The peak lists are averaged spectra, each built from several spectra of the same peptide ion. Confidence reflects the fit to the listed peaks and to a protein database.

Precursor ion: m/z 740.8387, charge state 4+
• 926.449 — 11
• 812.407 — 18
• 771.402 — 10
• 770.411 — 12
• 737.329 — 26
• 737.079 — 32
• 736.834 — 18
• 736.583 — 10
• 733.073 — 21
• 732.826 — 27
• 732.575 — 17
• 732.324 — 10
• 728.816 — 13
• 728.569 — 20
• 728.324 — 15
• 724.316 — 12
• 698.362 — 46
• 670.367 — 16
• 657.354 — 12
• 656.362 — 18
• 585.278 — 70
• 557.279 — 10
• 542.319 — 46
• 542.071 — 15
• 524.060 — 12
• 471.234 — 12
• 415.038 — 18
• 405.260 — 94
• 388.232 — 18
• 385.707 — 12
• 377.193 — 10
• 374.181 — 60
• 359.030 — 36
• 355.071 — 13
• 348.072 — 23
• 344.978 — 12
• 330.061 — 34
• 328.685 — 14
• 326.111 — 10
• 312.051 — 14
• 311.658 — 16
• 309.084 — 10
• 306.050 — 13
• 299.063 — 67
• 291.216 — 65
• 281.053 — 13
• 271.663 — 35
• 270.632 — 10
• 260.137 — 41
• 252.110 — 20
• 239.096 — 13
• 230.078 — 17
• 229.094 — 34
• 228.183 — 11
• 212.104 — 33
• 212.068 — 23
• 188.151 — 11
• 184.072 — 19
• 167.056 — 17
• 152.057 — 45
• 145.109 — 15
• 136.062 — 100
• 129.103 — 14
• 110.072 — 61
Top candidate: (+144.10)-DNPNINNNNNHNNTNNNNNNHNK(+144.10) [99%]
Modified residues: an iTRAQ 4-plex tag on the N-terminus and an iTRAQ 4-plex tag on K23; Formula: C109[13C]6H178N46[15N]2O45; Share of listed intensity explained: 55%; Bond coverage: 12 of 22; Residues whose order the peaks leave open: N8-N18
Assignments:
• 926.449 — 11 [b7+]
• 812.407 — 18 [b6+]
• 771.402 — 10 [y5+ iso1]
• 770.411 — 12 [y5+]
• 737.329 — 26 [precursor-NH3++++ iso3]
• 737.079 — 32 [precursor-NH3++++ iso2]
• 736.834 — 18 [precursor-NH3++++ iso1]
• 736.583 — 10 [precursor-NH3++++]
• 733.073 — 21 [?]
• 732.826 — 27 [?]
• 732.575 — 17 [?]
• 732.324 — 10 [?]
• 728.816 — 13 [?]
• 728.569 — 20 [?]
• 728.324 — 15 [?]
• 724.316 — 12 [?]
• 698.362 — 46 [b5+]
• 670.367 — 16 [a5+]
• 657.354 — 12 [y4+ iso1]
• 656.362 — 18 [y4+]
• 585.278 — 70 [b4+]
• 557.279 — 10 [a4+]
• 542.319 — 46 [y3+]
• 542.071 — 15 [?]
• 524.060 — 12 [?]
• 471.234 — 12 [b3+]
• 415.038 — 18 [?]
• 405.260 — 94 [y2+]
• 388.232 — 18 [y2-NH3+]
• 385.707 — 12 [y5++]
• 377.193 — 10 [y5-NH3++]
• 374.181 — 60 [b2+]
• 359.030 — 36 [?]
• 355.071 — 13 [?]
• 348.072 — 23 [?]
• 344.978 — 12 [?]
• 330.061 — 34 [?]
• 328.685 — 14 [y4++]
• 326.111 — 10 [?]
• 312.051 — 14 [?]
• 311.658 — 16 [?]
• 309.084 — 10 [?]
• 306.050 — 13 [?]
• 299.063 — 67 [?]
• 291.216 — 65 [y1+]
• 281.053 — 13 [?]
• 271.663 — 35 [y3++]
• 270.632 — 10 [?]
• 260.137 — 41 [b1+]
• 252.110 — 20 [internal-NH]
• 239.096 — 13 [?]
• 230.078 — 17 [?]
• 229.094 — 34 [internal-NN]
• 228.183 — 11 [?]
• 212.104 — 33 [internal-NP]
• 212.068 — 23 [?]
• 188.151 — 11 [?]
• 184.072 — 19 [?]
• 167.056 — 17 [?]
• 152.057 — 45 [?]
• 145.109 — 15 [whole tag]
• 136.062 — 100 [?]
• 129.103 — 14 [?]
• 110.072 — 61 [Imm-H]

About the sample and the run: This sample is of Plasmodium falciparum origin. Frag. method: HCD.